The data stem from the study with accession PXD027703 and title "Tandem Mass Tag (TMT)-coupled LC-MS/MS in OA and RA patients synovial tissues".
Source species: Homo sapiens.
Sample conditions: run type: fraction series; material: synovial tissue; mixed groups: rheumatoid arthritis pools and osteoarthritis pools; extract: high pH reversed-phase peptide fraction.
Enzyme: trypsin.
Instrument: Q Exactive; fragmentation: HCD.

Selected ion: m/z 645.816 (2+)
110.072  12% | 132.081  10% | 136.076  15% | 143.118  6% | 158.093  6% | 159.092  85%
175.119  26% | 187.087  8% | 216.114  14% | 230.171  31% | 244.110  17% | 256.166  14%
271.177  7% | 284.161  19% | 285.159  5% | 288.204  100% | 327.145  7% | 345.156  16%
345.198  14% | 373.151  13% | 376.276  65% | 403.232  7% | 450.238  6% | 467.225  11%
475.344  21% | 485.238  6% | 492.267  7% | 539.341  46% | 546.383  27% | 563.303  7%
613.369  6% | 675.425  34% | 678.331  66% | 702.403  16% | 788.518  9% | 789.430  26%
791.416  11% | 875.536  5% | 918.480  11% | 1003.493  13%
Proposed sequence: (+42.01)-SGWESYYK(+229.16), very strong
PTMs: acetylation on the N-terminus and a TMT 6/10/11-plex tag on K8
Cleavages seen: 5 of 7
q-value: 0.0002
From protein: X-ray repair cross-complementing protein 6 (XRCC6, P12956)
Neutral mass: 1289.617 Da
Order taken from the database: S1-W3
Marked peaks: imm. W (159.092); y1+ (376.276); y2+ (539.341); whole tag (230.171); y4+ (789.430); a3+ (345.156); y3+ (702.403); imm. Y (136.076); b3+ (373.151); y5+ (918.480)